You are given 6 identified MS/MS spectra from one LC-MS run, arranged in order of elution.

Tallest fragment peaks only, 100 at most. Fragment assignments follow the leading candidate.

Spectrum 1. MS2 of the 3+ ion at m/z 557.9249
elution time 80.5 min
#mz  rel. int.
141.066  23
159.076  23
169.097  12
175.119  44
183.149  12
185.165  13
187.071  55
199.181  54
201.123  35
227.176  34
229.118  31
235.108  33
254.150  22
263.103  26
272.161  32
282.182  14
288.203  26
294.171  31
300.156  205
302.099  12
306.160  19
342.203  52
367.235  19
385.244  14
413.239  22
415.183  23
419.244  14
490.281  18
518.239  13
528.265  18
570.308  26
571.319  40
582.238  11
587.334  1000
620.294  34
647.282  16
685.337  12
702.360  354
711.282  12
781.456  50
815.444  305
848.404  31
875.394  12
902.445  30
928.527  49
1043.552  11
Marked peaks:
175.12  y1 +R
306.16  y2 +M
582.24  y4 +EM[Oxidation]
711.28  y5 +E
620.29  b4
848.40  b6 +ID
518.24  y4-CH4SO
647.28  y5-CH4SO
875.39  y7-CH4SO
Putative IDs:
#1 RYWNIDLEEM[Oxidation]MR (probable)
Modified residues: oxidation on M10 | Precursor error: -1.0 ppm | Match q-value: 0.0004

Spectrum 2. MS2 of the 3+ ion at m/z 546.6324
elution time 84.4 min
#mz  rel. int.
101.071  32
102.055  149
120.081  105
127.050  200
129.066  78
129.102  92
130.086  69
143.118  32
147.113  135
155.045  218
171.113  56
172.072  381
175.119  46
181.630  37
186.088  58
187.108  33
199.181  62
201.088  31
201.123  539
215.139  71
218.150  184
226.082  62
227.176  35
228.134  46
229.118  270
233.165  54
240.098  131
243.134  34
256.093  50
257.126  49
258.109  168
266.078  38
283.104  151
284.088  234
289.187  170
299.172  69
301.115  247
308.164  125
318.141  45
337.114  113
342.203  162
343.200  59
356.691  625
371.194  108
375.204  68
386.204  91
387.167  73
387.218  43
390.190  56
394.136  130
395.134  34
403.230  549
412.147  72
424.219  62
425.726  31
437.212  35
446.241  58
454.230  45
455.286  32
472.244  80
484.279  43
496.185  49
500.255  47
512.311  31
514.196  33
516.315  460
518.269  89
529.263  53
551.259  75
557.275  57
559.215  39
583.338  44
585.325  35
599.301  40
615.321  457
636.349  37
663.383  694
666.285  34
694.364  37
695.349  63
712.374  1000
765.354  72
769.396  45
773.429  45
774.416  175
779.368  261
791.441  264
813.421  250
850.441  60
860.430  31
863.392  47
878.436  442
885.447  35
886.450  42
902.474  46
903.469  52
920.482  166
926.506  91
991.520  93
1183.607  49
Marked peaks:
175.12  y1 +R
518.27  y4 +SQQ
615.32  y5 +P
308.16  y5^2
356.69  y6^2 +P
813.42  y7 +T
1183.61  y11
229.12  b2 +DI
342.20  b3 +I
455.29  b4 +L
512.31  b5 +G
500.26  y4-H2O
695.35  y6-NH3
201.12  a2
240.10  GAE-H2O internal
258.11  GAE internal
371.19  LGAE internal
101.07  imm. Q
102.06  imm. E
Putative IDs:
#1 DIILGAEITPPSQQR (confident)
Modified residues: none | Precursor error: -1.9 ppm | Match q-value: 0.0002

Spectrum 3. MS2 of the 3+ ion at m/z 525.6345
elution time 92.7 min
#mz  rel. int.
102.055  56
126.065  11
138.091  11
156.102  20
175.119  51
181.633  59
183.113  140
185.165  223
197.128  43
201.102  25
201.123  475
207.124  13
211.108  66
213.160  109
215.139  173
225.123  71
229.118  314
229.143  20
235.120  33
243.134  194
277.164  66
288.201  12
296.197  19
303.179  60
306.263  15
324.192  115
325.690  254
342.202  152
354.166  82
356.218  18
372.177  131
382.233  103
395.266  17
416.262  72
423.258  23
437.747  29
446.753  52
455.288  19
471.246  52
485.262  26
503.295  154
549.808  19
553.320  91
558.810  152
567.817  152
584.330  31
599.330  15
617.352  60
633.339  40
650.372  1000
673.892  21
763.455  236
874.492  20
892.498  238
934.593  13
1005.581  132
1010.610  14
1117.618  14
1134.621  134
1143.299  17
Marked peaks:
175.12  y1 +R
303.18  y2 +Q
416.26  y3 +I
553.32  y4 +H
277.16  y4^2
650.37  y5 +P
325.69  y5^2
763.46  y6 +L
382.23  y6^2
892.50  y7 +E
446.75  y7^2
1005.58  y8 +L
503.30  y8^2
1134.62  y9 +E
567.82  y9^2
617.35  y10^2 +V
673.89  y11^2 +L
229.12  b2 +EV
342.20  b3 +L
874.49  y7-H2O
437.75  y7-H2O^2
558.81  y9-H2O^2
211.11  b2-H2O
324.19  b3-H2O
423.26  b4-H2O
102.06  a1
201.12  a2
185.17  VL-CO internal
207.12  PH-CO internal
213.16  VL internal
215.14  EL-CO internal
225.12  EL-H2O internal
235.12  PH internal
243.13  EL internal
354.17  ELE-H2O internal
356.22  LEL internal
372.18  ELE internal
455.29  LVEL internal
471.25  VELE internal
485.26  ELEL internal
Putative IDs:
#1 EVLVELELPHIQR (confident)
Modified residues: none | Precursor error: -0.7 ppm | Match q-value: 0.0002

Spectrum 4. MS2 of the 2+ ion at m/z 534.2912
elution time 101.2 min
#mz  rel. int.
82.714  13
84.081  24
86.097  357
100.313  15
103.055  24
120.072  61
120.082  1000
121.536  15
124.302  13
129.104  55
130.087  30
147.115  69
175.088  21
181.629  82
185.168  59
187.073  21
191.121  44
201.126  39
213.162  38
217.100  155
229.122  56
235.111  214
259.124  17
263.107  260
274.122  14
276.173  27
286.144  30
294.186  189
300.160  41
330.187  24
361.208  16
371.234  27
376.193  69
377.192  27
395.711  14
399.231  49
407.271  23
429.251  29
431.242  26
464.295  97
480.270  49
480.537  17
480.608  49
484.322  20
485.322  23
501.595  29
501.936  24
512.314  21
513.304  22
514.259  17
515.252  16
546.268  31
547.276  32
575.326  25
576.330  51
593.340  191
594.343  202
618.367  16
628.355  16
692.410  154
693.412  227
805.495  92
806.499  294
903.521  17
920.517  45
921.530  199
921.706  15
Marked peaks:
147.12  y1 +K
294.19  y2 +F
407.27  y3 +I
464.30  y4 +G
593.34  y5 +E
692.41  y6 +V
805.50  y7 +L
920.52  y8 +D
263.11  b2 +FD
376.19  b3 +L
129.10  y1-H2O
130.09  y1-NH3
276.17  y2-H2O
575.33  y5-H2O
235.11  a2
185.17  LV-CO internal
187.07  EG internal
201.13  DL-CO internal
213.16  LV internal
229.12  DL internal
286.14  VEG internal
300.16  EGI internal
399.23  LVEG internal
84.08  imm. K-NH3
86.10  imm. L/I
120.08  imm. F
Putative IDs:
#1 FDLVEGIFK (confident)
Modified residues: none | Precursor error: -1.9 ppm | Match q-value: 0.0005

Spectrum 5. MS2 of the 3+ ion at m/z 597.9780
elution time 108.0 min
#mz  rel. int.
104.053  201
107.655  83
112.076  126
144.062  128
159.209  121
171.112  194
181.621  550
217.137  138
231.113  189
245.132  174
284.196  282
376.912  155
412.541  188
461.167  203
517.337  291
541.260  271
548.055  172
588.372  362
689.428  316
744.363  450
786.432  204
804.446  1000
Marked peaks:
517.34  y5
588.37  y6 +A
689.43  y7 +T
804.45  y8 +D
171.11  b2 +VA
284.20  b3 +I
744.36  b7
786.43  y8-H2O
217.14  IM-CO internal
245.13  IM internal
461.17  MVDD internal
104.05  imm. M
Putative IDs:
#1 VAIMVDDMIDTAGTIVK (probable)
Modified residues: none | Precursor error: -2.0 ppm | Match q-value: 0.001

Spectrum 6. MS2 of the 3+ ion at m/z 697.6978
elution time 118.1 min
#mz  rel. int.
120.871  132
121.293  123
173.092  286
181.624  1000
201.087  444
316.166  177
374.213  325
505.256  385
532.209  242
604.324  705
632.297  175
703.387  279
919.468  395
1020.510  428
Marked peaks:
374.21  y3 +AQR
505.26  y4 +M
604.32  y5 +V
703.39  y6 +V
919.47  y8 +SE
1020.51  y9 +T
201.09  b2 +AE
532.21  b5 +EMA
173.09  a2
316.17  MAI internal
Putative IDs:
#1 AEEMAILSILTSEVVMAQR (probable)
Modified residues: none | Precursor error: -1.7 ppm | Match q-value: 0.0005

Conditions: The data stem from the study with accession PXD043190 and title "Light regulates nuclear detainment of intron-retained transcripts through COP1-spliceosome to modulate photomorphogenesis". The sample comes from Arabidopsis thaliana. Recorded for this sample: genotype: DCS3 overexpression (HA tag); treatment: immunoprecipitation bait DCS3 (HA tag). The digesting enzyme was trypsin. Acquired on Orbitrap Fusion with HCD.